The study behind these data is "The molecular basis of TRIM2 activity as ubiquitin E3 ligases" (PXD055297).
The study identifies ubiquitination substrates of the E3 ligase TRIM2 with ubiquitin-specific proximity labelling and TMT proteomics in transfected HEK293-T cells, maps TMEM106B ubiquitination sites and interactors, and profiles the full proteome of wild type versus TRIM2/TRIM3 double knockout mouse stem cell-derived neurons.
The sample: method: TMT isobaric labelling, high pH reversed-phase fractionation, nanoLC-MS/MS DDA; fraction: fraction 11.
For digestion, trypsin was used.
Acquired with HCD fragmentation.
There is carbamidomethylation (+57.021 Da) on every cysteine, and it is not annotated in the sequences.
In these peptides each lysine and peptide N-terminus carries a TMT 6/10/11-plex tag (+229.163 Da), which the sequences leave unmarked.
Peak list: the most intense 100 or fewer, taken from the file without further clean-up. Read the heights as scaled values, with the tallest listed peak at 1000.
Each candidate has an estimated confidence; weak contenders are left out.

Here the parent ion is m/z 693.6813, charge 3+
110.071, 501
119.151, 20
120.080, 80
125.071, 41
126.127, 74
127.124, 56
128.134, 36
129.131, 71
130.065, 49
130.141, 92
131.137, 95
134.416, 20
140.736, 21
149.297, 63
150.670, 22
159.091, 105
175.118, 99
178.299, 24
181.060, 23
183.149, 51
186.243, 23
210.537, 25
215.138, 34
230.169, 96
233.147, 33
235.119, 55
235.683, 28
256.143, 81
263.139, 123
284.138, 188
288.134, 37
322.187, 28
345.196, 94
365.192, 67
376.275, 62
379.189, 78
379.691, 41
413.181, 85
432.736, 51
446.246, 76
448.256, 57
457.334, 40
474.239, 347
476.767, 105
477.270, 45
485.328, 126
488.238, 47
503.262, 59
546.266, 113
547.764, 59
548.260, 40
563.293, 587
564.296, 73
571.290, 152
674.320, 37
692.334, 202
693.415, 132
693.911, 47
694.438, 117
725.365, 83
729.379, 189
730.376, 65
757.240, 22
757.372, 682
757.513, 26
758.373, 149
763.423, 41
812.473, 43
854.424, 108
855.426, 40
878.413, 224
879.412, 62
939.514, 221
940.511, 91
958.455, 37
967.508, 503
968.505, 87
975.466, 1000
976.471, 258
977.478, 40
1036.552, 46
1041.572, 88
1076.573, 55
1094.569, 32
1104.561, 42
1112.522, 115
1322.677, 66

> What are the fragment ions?
- 110.071: H immonium
- 120.080: F immonium
- 126.127: reporter
- 127.124: reporter
- 128.134: reporter
- 129.131: reporter
- 130.141: reporter
- 131.137: reporter
- 159.091: W immonium
- 175.118: y1
- 230.169: whole tag
- 235.119: internal HP
- 256.143: internal PW-28
- 284.138: internal PW
- 322.187: y2
- 345.196: b1
- 413.181: internal EPW
- 446.246: a2
- 474.239: b2
- 488.238: y8(2+)
- 546.266: y5-17
- 547.764: y9-18(2+)
- 563.293: y5
- 564.296: y5 13C
- 571.290: b3
- 674.320: y6-18
- 729.379: a4
- 730.376: a4 13C
- 757.372: b4
- 758.373: b4 13C
- 854.424: b5
- 855.426: b5 13C
- 878.413: y7
- 879.412: y7 13C
- 939.514: a6
- 940.511: a6 13C
- 967.508: b6
- 968.505: b6 13C
- 975.466: y8
- 976.471: y8 13C
- 977.478: y8 13C2
- 1076.573: a7
- 1104.561: b7
- 1112.522: y9

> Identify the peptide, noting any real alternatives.
DEPWPLHPWEPGSFR (90%); DEPWPIHPWEPGSFR (5%)
Mass alone cannot separate the I and L versions.

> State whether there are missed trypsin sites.
Missed cleavages: none.